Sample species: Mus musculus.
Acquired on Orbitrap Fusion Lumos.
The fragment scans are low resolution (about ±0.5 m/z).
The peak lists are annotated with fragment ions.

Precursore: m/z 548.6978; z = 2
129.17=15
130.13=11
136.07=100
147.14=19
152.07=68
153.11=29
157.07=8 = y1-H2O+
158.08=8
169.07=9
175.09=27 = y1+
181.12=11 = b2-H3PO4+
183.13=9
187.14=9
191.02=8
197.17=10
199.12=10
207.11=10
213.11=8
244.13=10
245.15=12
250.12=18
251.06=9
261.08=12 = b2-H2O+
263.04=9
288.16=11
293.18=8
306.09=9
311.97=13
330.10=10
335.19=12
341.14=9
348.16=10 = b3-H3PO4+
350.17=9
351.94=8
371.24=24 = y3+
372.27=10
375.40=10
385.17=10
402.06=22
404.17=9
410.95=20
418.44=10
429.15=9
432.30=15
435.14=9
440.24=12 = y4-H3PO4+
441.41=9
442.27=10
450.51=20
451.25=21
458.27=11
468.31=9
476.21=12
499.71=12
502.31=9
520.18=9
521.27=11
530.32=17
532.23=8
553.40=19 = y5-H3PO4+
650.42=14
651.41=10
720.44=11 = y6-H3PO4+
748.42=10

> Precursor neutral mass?
1095.381 Da, obtained as 2 × (m/z − 1.00728).

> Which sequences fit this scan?
  T(+79.97)PS(+79.97)IS(+79.97)PVR (99%)

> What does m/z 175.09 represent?
Ion y1+ is the peak at m/z 175.09: the last residue (R), charge 1+.

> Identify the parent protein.
Catenin delta-2 (Ctnnd2, O35927), residues 1078 to 1085.